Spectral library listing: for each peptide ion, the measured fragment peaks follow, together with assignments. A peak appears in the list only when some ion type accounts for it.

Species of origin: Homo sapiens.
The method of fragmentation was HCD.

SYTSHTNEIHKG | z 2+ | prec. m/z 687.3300
110.072	35	imm. H
136.076	6	imm. Y
204.135	9	y2
223.108	100	a2
225.099	10	int SH
251.103	55	b2
323.183	19	y3-H2O
326.147	7	int TSH
334.140	14	b3-H2O
341.194	72	y3
352.151	19	b3
421.172	12	b4-H2O
454.278	23	y4
459.234	25	y8-H2O++
468.239	44	y8++
502.750	17	y9-H2O++
511.755	36	y9++
548.247	20	a5
553.274	29	y10-H2O++
558.231	11	b5-H2O
562.279	72	y10++
576.242	13	b5
583.322	6	y5
643.811	13	y11++
677.289	13	b6
678.323	83	p-H2O++
697.364	24	y6
780.399	10	y7-H2O
791.333	5	b7
798.412	61	y7
902.365	8	b8-H2O
917.461	7	y8-H2O
920.376	34	b8
935.471	39	y8
1004.496	6	y9-H2O
1005.469	9	y9-NH3
1015.451	10	b9-H2O
1022.504	35	y9
1033.460	39	b9
1105.541	6	y10-H2O
1123.552	32	y10
Estimated confidence: 0.99

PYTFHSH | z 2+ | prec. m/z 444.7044
110.072	100	imm. H
120.081	15	imm. F
136.076	28	imm. Y
138.066	2	y1-H2O
156.077	49	y1
225.098	34	y2-H2O
233.129	93	a2
243.109	35	y2
257.141	4	int FH-CO
261.124	23	b2
285.135	6	int FH
368.172	2	int TFH-H2O
372.167	5	int FHS
380.168	23	y3
386.183	23	int TFH
396.177	5	y6++
435.697	8	p-H2O++
473.215	14	int TFHS
491.229	5	b4-H2O
509.228	5	y4-H2O
527.237	12	y4
549.247	7	int YTFH
610.275	12	y5-H2O
628.285	42	y5
646.299	4	b5
715.322	2	b6-H2O
773.340	15	y6-H2O
791.349	34	y6
Estimated confidence: 0.99

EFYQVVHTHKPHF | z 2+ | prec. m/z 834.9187
110.072	11	imm. H
120.082	5	imm. F
136.076	26	imm. Y
235.120	51	int PH
239.114	7	int HT
249.124	22	a2
259.107	8	b2-H2O
266.162	16	int HK
277.119	27	b2
292.130	27	int YQ
303.146	38	y2
363.212	5	int HKP
367.211	9	int THK
382.188	10	y3-H2O
391.198	7	int YQV
400.199	100	y3
422.171	13	b3-H2O
439.196	13	int FYQ
440.181	9	b3
504.269	19	int HTHK
528.294	19	y4
550.232	9	b4-H2O
568.242	16	b4
615.331	6	y10++
649.300	7	b5-H2O
665.355	14	y5
667.307	16	b5
696.863	20	y11++
743.372	8	b12-H2O++
743.876	12	b12-NH3++
752.384	26	b12++
761.385	14	y12-H2O++
761.884	18	y12-NH3++
766.398	28	y6
770.399	4	y12++
825.915	40	p-H2O++
826.415	47	p-NH3++
903.454	47	y7
986.482	6	b8-H2O
1002.528	31	y8
1101.594	14	y9
1123.535	7	b9-H2O
1141.546	7	b9
1229.664	5	y10
1251.627	13	b10-H2O
1252.630	14	b10-H2O isotope
1269.639	40	b10
Estimated confidence: 0.99